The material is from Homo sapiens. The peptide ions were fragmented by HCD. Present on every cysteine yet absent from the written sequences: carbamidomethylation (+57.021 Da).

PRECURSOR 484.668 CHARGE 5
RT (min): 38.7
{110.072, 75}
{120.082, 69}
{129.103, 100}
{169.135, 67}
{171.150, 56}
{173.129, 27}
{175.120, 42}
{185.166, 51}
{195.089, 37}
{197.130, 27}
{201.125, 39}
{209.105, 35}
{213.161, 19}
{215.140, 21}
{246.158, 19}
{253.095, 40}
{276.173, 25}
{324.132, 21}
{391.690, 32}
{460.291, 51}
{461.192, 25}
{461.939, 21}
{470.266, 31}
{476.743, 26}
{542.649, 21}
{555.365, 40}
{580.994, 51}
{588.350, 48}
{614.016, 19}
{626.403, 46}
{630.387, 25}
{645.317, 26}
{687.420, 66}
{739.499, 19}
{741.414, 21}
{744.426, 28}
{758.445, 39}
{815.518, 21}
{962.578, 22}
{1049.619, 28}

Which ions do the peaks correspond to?
175.120 y1 +R, 246.158 y2 +A, 460.291 y4 +TL, 588.350 y5 +Q, 687.420 y6 +V, 815.518 y7 +K, 962.578 y8 +F, 1049.619 y9 +S, 744.426 y13++, 209.105 b2 +HA, 461.192 b4 +HD, 324.132 internal AHD, 110.072 imm. H, 120.082 imm. F

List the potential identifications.
1. HAHDPVFKSITHSFKVQTLAR - 99%